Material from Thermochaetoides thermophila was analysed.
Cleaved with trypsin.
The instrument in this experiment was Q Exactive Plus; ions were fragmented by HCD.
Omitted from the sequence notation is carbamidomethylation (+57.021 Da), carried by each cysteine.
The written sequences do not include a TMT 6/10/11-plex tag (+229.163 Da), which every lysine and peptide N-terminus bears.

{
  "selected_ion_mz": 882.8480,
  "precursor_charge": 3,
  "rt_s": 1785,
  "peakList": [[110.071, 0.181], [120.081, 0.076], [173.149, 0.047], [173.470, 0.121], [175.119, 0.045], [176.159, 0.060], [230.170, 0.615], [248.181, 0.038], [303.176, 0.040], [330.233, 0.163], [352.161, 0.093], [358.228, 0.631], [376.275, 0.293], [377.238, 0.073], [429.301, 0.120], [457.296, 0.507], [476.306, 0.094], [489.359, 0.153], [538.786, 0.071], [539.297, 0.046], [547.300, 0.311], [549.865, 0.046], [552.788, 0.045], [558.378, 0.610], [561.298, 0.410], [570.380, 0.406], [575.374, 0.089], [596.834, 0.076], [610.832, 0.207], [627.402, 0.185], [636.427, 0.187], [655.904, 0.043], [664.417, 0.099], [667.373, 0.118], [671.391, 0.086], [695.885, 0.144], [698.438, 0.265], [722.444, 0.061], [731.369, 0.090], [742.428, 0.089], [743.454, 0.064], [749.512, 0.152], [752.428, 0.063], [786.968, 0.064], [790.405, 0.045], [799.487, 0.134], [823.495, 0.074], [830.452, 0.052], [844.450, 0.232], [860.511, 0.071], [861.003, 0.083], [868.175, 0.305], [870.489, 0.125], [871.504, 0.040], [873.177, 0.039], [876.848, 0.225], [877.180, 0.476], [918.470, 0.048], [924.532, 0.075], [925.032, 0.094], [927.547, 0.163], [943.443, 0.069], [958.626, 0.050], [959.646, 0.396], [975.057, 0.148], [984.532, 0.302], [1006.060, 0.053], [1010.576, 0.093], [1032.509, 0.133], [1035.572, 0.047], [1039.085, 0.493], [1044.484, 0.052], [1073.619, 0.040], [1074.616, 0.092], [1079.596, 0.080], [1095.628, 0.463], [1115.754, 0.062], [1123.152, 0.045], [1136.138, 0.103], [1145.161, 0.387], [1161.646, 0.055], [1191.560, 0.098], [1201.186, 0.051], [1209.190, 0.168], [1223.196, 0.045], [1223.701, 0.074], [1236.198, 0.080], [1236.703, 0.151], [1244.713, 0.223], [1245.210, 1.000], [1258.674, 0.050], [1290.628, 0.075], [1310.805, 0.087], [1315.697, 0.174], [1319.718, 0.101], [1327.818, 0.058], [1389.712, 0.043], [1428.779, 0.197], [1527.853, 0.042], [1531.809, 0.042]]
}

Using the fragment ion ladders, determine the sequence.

The precursor at m/z 882.8480, charge 3+, has a neutral mass of 2645.522 Da.

The y-ion series, read from the C-terminus, with a start of 19.018 (water plus a proton):
y1 376.275: +357.257 = K(+229.16)
y2 489.359: +113.084 = L/I
y3 636.427: +147.068 = F
y4 749.512: +113.085 = L/I
y6 959.646: +210.134 = possibly L/I + P (order not shown)
y7 1115.754: +156.108 = R
y9 1327.818: +212.064 = possibly D + P (order not shown)
Going from the last y ion to the whole peptide (MH+): 1318.71 = a gap, left open

b ladder from the N-terminus, baseline proton = 1.007:
b1 358.228: +357.221 = Q with the terminal +229.16
b2 457.296: +99.068 = V
b3 570.380: +113.084 = L/I
b4 627.402: +57.022 = G
b5 698.438: +71.036 = A
b6 799.487: +101.049 = T
b7 927.547: +128.060 = Q
b8 1074.616: +147.069 = F
b9 1161.646: +87.030 = S
b11 1319.718: +158.072 = possibly A + S, or G + T (order not shown)

What the steps support is QVLGATQFS{158.072}{212.064}R{210.134}LFLK; they leave the rest open. Mass does not tell L from I, so L stands for either.

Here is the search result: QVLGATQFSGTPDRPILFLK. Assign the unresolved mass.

GT accounts for the 158.072 gap (calc. 158.069).
PD accounts for the 212.064 gap (calc. 212.080).
PI accounts for the 210.134 gap (calc. 210.137).
Peptide mass: 2645.531 Da (calculated).

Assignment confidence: secure
Identified fragments: [(120.08, "imm(F)"), (230.17, "cleaved tag"), (330.23, "a1"), (358.23, "b1"), (376.28, "y1"), (429.30, "a2"), (457.30, "b2"), (489.36, "y2"), (549.87, "y7-NH3²⁺"), (558.38, "y7²⁺"), (570.38, "b3"), (627.40, "b4"), (636.43, "y3"), (655.90, "y9-NH3²⁺"), (664.42, "y9²⁺"), (698.44, "b5"), (743.45, "y11²⁺"), (749.51, "y4"), (786.97, "y12²⁺"), (799.49, "b6"), (844.45, "b14²⁺"), (860.51, "y13²⁺"), (876.85, "parent-H2O³⁺"), (877.18, "parent-NH3³⁺"), (924.53, "y14²⁺"), (925.03, "y14²⁺+i"), (927.55, "b7"), (959.65, "y6"), (975.06, "y15²⁺"), (1006.06, "b17²⁺"), (1010.58, "y16²⁺"), (1039.09, "y17²⁺"), (1074.62, "b8"), (1079.60, "b18²⁺"), (1095.63, "y18²⁺"), (1115.75, "y7"), (1136.14, "b19²⁺"), (1145.16, "y19²⁺"), (1161.65, "b9"), (1310.81, "y9-NH3"), (1319.72, "b11"), (1327.82, "y9")]
Likely also present: ALQEAQNHVLGLINQQESLASR (3+), giving y1 175.12, b4 671.39, b5 742.43, y7 790.41, b6 870.49, b7 984.53, y9 1032.51, y11 1258.67, y12 1315.70, y13 1428.78, y14 1527.85